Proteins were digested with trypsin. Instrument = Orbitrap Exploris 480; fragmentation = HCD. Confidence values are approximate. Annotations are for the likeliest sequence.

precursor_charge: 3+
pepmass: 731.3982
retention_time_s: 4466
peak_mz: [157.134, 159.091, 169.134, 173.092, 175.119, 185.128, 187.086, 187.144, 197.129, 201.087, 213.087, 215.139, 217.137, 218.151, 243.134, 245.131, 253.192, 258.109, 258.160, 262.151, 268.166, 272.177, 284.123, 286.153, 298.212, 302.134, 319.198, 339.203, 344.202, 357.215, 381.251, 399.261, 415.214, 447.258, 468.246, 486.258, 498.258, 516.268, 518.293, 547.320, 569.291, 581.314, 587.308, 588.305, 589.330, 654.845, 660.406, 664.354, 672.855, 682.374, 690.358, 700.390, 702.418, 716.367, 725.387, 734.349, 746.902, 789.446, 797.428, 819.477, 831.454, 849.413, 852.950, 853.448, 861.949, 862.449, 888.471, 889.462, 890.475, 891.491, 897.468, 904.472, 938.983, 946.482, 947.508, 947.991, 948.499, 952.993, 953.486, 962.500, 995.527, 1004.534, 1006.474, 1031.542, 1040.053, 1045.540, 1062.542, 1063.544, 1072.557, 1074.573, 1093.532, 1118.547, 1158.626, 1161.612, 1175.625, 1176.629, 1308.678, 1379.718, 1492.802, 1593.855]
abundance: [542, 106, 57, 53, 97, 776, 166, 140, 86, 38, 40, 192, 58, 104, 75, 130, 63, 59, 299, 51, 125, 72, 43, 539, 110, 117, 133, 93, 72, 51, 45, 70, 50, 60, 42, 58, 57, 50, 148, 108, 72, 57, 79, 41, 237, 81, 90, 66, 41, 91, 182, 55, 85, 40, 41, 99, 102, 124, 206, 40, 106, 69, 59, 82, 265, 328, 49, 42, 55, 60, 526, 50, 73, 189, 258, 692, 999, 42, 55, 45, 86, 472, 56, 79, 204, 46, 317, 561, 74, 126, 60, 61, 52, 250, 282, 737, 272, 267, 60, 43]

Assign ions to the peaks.
m/z 218.15: y2
m/z 319.20: y3
m/z 447.26: y4
m/z 518.29: y5
m/z 589.33: y6
m/z 702.42: y7
m/z 831.45: y8
m/z 946.48: y9
m/z 1074.57: y10
m/z 1161.61: y11
m/z 581.31: y11 2+
m/z 1308.68: y12
m/z 654.85: y12 2+
m/z 1379.72: y13
m/z 690.36: y13 2+
m/z 1492.80: y14
m/z 746.90: y14 2+
m/z 1593.86: y15
m/z 797.43: y15 2+
m/z 861.95: y16 2+
m/z 897.47: y17 2+
m/z 947.99: y18 2+
m/z 1004.53: y19 2+
m/z 1040.05: y20 2+
m/z 185.13: b2
m/z 298.21: b3
m/z 399.26: b4
m/z 700.39: b7
m/z 852.95: y16-H2O 2+
m/z 888.47: y17-H2O 2+
m/z 938.98: y18-H2O 2+
m/z 995.53: y19-H2O 2+
m/z 1031.54: y20-NH3 2+
m/z 381.25: b4-H2O
m/z 682.37: b7-H2O
m/z 672.86: b13-NH3 2+
m/z 157.13: a2
m/z 173.09: internal TA
m/z 187.14: internal LT-CO
m/z 197.13: internal LT-H2O
m/z 201.09: internal AE
m/z 215.14: internal LT
m/z 243.13: internal EI
m/z 284.12: internal TAE-H2O
m/z 302.13: internal TAE
m/z 357.22: internal ALTA
m/z 486.26: internal KDEI
m/z 853.45: y16-H2O 2+ iso1
m/z 862.45: y16 2+ iso1
m/z 948.50: y18 2+ iso1

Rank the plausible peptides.
LALTAETLAFSKDEIAAQTAK
Posterior probability: 0.99

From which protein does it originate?
Histidinol dehydrogenase (hisD, A1B3F7), residues 59 to 79.

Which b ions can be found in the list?
b2, b3, b4 and b7.

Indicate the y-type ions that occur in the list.
y2, y3, y4, y5, y6, y7, y8, y9, y10, y11, y12, y13, y14, y15, y16, y17, y18, y19 and y20.

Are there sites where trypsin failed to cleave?
The missed-cleavage count is 1, with no cut after K12.